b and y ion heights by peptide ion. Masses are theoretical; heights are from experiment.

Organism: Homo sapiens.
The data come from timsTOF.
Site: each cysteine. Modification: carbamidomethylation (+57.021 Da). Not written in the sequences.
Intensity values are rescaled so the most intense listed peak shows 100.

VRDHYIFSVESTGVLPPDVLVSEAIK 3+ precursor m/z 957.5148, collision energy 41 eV
331.234 ... 58 (y3)
508.263 ... 50 (b4)
509.759 ... 53 (b8^2)
559.293 ... 42 (b9^2)
584.335 ... 100 (y11^2)
623.814 ... 39 (b10^2)
640.877 ... 42 (y12^2)
646.377 ... 81 (y6)
667.330 ... 73 (b11^2)
671.326 ... 66 (b5)
746.365 ... 82 (b13^2)
769.445 ... 72 (y15^2)
784.410 ... 69 (b6)
795.899 ... 60 (b14^2)
852.441 ... 86 (b15^2)
858.529 ... 51 (y8)
900.968 ... 43 (b16^2)
931.478 ... 35 (b7)
1007.007 ... 23 (b18^2)
1018.510 ... 35 (b8)
1070.609 ... 35 (y10)
1162.618 ... 77 (b21^2)
1167.662 ... 35 (y11)
1246.621 ... 15 (b10)
1280.746 ... 38 (y12)
1379.814 ... 18 (y13)
1386.234 ... 47 (y25^2)
1703.875 ... 25 (b15)

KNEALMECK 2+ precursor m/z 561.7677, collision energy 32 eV
307.143 ... 7 (y2)
372.188 ... 76 (b3)
567.227 ... 77 (y4)
680.311 ... 36 (y5)
687.349 ... 77 (b6)
751.348 ... 65 (y6)
816.392 ... 100 (b7)
880.390 ... 47 (y7)
994.433 ... 42 (y8)

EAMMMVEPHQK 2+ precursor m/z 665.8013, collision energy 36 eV
332.127 ... 48 (b3)
412.230 ... 44 (y3)
463.168 ... 71 (b4)
509.283 ... 76 (y4)
594.208 ... 65 (b5)
638.326 ... 46 (y5)
693.277 ... 54 (b6)
737.394 ... 61 (y6)
822.319 ... 29 (b7)
868.435 ... 100 (y7)
999.475 ... 57 (y8)
1130.516 ... 29 (y9)
1201.553 ... 37 (y10)

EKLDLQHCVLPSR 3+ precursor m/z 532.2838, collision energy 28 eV
359.204 ... 80 (y3)
434.727 ... 81 (y7^2)
472.288 ... 96 (y4)
498.756 ... 48 (y8^2)
512.748 ... 17 (b8^2)
555.298 ... 82 (y9^2)
571.356 ... 49 (y5)
612.811 ... 49 (y10^2)
618.824 ... 78 (b10^2)
669.353 ... 100 (y11^2)
727.398 ... 35 (b6)
731.387 ... 44 (y6)
733.401 ... 55 (y12^2)
864.457 ... 19 (b7)
868.446 ... 36 (y7)
996.504 ... 30 (y8)
1109.588 ... 54 (y9)

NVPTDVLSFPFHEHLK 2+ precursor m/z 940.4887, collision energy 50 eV
397.256 ... 80 (y3)
526.298 ... 100 (y4)
626.314 ... 68 (b6)
663.357 ... 21 (y5)
739.398 ... 79 (b7)
810.426 ... 72 (y6)
907.478 ... 74 (y7)
1054.547 ... 33 (y8)
1141.579 ... 9 (y9)

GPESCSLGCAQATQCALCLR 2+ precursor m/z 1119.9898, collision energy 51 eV
448.234 ... 100 (y3)
561.318 ... 73 (y4)
731.303 ... 16 (b7)
1021.492 ... 45 (y8)
1319.536 ... 52 (b13)
1451.655 ... 12 (y12)

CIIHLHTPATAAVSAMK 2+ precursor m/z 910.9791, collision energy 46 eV
387.206 ... 82 (b3)
524.265 ... 67 (b4)
637.349 ... 61 (b5)
774.408 ... 76 (b6)
875.456 ... 67 (b7)
946.503 ... 55 (y10)
1047.550 ... 100 (y11)
1144.593 ... 36 (b10)
1184.609 ... 46 (y12)
1472.768 ... 23 (b14)

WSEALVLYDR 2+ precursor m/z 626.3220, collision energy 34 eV
274.119 ... 54 (b2)
290.146 ... 60 (y2)
403.161 ... 81 (b3)
453.209 ... 39 (y3)
474.198 ... 36 (b4)
566.293 ... 55 (y4)
665.362 ... 100 (y5)
778.446 ... 66 (y6)
849.483 ... 36 (y7)
978.525 ... 41 (y8)
1065.557 ... 49 (y9)

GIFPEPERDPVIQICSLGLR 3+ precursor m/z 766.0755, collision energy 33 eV
318.181 ... 35 (b3)
345.224 ... 57 (y3)
409.731 ... 64 (y7^2)
530.303 ... 56 (y9^2)
544.277 ... 73 (b5)
545.341 ... 41 (y5)
619.314 ... 37 (b11^2)
705.371 ... 48 (y6)
763.927 ... 39 (y13^2)
796.428 ... 72 (b14^2)
818.455 ... 61 (y7)
876.975 ... 56 (y15^2)
926.473 ... 45 (b8)
941.496 ... 31 (y16^2)
946.514 ... 66 (y8)
990.023 ... 100 (y17^2)
1041.500 ... 15 (b9)
1059.598 ... 29 (y9)
1063.557 ... 27 (y18^2)

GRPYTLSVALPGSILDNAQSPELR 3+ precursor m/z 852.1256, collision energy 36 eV
344.692 ... 57 (b6^2)
437.743 ... 79 (b8^2)
473.261 ... 77 (b9^2)
514.298 ... 100 (y4)
529.803 ... 61 (b10^2)
571.794 ... 73 (y10^2)
575.294 ... 37 (b5)
578.330 ... 88 (b11^2)
601.330 ... 80 (y5)
606.840 ... 96 (b12^2)
650.356 ... 48 (b13^2)
688.378 ... 16 (b6)
706.898 ... 63 (b14^2)
729.389 ... 55 (y6)
748.889 ... 62 (y14^2)
775.410 ... 34 (b7)
800.426 ... 57 (y7)
805.431 ... 51 (y15^2)
820.954 ... 86 (b16^2)
874.478 ... 55 (b8)
913.494 ... 72 (b18^2)
914.469 ... 20 (y8)
945.515 ... 45 (b9)
1021.039 ... 66 (b20^2)
1029.496 ... 30 (y9)
1058.599 ... 31 (b10)
1142.580 ... 39 (y10)
1255.664 ... 28 (y11)
1399.718 ... 31 (y13)
1496.770 ... 34 (y14)

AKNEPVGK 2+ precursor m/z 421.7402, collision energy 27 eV
400.255 ... 100 (y4)
443.225 ... 80 (b4)
529.298 ... 53 (y5)
643.341 ... 80 (y6)
696.367 ... 37 (b7)
771.436 ... 50 (y7)

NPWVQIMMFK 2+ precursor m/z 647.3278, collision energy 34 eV
294.181 ... 74 (y2)
398.182 ... 34 (b3)
425.222 ... 100 (y3)
556.262 ... 58 (y4)
625.309 ... 32 (b5)
669.346 ... 57 (y5)
738.393 ... 44 (b6)
797.405 ... 75 (y6)
896.473 ... 68 (y7)
1082.553 ... 48 (y8)